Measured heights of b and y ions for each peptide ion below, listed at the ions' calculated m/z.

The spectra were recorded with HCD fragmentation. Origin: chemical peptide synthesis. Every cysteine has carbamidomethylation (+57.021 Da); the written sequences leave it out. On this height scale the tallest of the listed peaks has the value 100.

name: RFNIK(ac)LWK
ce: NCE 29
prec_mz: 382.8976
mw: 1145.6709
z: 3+
mass: [147.1128,304.1768,333.1921,365.2365,418.2197,446.2762,500.7900,531.3038,616.3817,701.4093]
height: [69.0,24.0,53.0,8.0,100.0,62.0,15.0,61.0,41.0,14.0]
annotation: ["y1","b2","y2","y5 2+","b3","y3","b7 2+","b4","y4","b5"]

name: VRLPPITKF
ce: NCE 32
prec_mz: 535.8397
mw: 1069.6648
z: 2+
mass: [166.0863,233.6604,256.1768,282.1868,294.1812,369.2609,389.2527,395.2289,453.3002,466.3136,563.3664,605.3657,676.4504,702.4185,777.4981,815.5026,905.5931]
height: [12.0,10.0,8.0,14.0,35.0,16.0,6.0,18.0,3.0,6.0,3.0,3.0,100.0,6.0,86.0,3.0,6.0]
annotation: ["y1","b4 2+","b2","b5 2+","y2","b3","b7 2+","y3","b8 2+","b4","b5","y5","b6","y6","b7","y7","b8"]

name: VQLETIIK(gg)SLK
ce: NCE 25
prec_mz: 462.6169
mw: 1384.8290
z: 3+
mass: [147.1128,228.1343,260.1969,295.1870,341.2183,347.2289,351.7291,408.2711,458.7949,470.2609,520.3110,523.3162,571.3086,579.8583,589.3668,643.8876,684.3926,702.4509,797.4767,815.5349,916.5826,1045.6252]
height: [12.0,40.0,5.0,5.0,10.0,29.0,32.0,4.0,7.0,8.0,1.0,6.0,29.0,28.0,100.0,8.0,22.0,93.0,3.0,11.0,21.0,5.0]
annotation: ["y1","b2","y2","y4 2+","b3","y3","y5 2+","y6 2+","y7 2+","b4","b8 2+","y8 2+","b5","y9 2+","y4","y10 2+","b6","y5","b7","y6","y7","y8"]

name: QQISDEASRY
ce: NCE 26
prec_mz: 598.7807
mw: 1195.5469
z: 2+
mass: [182.0812,257.1244,338.1823,370.2085,425.2143,470.7222,496.2514,534.7515,572.2675,625.2940,740.3210,827.3530,940.4371,1068.4956]
height: [16.0,18.0,5.0,7.0,16.0,13.0,24.0,2.0,3.0,28.0,34.0,100.0,55.0,2.0]
annotation: ["y1","b2","y2","b3","y3","y8 2+","y4","y9 2+","b5","y5","y6","y7","y8","y9"]

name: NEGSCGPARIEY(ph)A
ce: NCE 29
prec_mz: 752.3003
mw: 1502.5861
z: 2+
mass: [244.0928,333.0846,462.1272,558.7308,575.2112,695.2789,731.3124,899.4023,929.3894,956.4237,1116.4543,1171.5160,1203.4865,1260.5078]
height: [79.0,18.0,11.0,12.0,10.0,14.0,15.0,40.0,17.0,92.0,36.0,33.0,27.0,100.0]
annotation: ["b2","y2","y3","y9 2+","y4","y12 2+","y5","y7","b9","y8","y9","b11","y10","y11"]

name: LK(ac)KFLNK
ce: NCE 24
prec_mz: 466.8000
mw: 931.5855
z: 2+
mass: [147.1128,261.1557,284.1969,374.2398,410.2580,412.2918,521.3082,559.3602,649.4032,672.4443,786.4872,819.5087]
height: [34.0,20.0,66.0,9.0,52.0,4.0,30.0,11.0,100.0,15.0,13.0,18.0]
annotation: ["y1","y2","b2","y3","y6 2+","b3","y4","b4","y5","b5","b6","y6"]